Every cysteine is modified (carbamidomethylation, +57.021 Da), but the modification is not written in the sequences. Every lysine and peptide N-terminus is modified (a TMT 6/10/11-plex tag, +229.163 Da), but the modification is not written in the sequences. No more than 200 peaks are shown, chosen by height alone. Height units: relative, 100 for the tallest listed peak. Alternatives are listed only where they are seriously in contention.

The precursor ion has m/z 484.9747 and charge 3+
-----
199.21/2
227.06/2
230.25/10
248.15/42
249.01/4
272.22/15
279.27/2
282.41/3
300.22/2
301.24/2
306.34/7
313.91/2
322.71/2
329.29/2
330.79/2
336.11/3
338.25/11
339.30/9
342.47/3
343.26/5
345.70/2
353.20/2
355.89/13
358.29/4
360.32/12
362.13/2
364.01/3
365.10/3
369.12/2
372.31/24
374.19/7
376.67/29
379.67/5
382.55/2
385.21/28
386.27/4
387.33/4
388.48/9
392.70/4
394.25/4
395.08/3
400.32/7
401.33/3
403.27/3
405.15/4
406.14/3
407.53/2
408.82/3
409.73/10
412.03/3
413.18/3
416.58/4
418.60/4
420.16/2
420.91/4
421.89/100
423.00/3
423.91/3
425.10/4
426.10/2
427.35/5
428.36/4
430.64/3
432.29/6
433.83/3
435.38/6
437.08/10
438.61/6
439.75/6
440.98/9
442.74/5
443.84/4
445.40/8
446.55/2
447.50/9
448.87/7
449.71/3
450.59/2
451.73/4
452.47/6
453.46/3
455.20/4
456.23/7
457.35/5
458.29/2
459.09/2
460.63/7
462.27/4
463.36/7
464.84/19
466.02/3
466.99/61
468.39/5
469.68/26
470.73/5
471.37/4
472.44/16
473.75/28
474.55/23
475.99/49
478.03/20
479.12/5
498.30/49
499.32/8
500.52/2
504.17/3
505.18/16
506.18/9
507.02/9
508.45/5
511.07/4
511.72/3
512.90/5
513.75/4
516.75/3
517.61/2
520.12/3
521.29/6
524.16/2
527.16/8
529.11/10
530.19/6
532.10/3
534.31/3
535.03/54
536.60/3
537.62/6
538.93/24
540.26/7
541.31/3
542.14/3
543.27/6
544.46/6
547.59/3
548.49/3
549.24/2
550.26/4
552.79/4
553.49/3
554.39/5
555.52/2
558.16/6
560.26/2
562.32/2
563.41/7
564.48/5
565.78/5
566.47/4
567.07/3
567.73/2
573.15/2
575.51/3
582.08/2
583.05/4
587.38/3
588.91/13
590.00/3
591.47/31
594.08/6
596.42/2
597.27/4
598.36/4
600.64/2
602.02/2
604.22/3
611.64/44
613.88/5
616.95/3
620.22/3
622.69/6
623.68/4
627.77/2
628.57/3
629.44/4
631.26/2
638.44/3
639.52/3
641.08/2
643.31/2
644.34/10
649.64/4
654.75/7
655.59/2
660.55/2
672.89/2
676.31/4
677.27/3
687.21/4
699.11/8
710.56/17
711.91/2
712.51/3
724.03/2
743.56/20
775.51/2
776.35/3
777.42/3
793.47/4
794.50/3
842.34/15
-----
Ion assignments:
- 272.22: y_2 +PR
- 385.21: y_3 +L
- 498.30: y_4 +I
- 611.64: y_5 +I
- 710.56: y_6 +V
- 355.89: y_6^2
- 440.98: y_8^2 +AV
- 505.18: y_10^2 +AG
- 445.40: b_2 +QS
- 644.34: b_5 +AGA
- 743.56: b_6 +V
- 372.31: b_6^2
- 842.34: b_7 +V
- 421.89: b_7^2
- 535.03: b_9^2 +II
- 591.47: b_10^2 +L
- 469.68: y_9^2 or b_8-H2O^2
- 386.27: y_3 13C
- 446.55: b_2 13C
Possible sequences: {"QSAGAVVIILPR": 0.99}
Chemical formula: C63[13C]4H118N17[15N]O17; Theoretical neutral mass: 1451.9027 Da; Explained intensity: 32%; Organism: Homo sapiens; Order not shown by the fragments: Q1-S2, A3-G4, P11-R12

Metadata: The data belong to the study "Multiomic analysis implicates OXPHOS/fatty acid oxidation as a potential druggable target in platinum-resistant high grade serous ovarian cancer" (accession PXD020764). The sample was taken from Homo sapiens. Experimental condition: material: cells; health: high grade serous ovarian cancer; extract: acetyl-lysine peptide enrichment (acetylome); multiplexed conditions: cell line pairs (platinum-sensitive and resistant), carboplatin 8 h, 24 h or vehicle, plus bridge channel. For digestion, trypsin was used. Mass spectrometer: Orbitrap Fusion. Fragmentation method: CID. Fragment masses are of low resolution, good to about 0.5 m/z.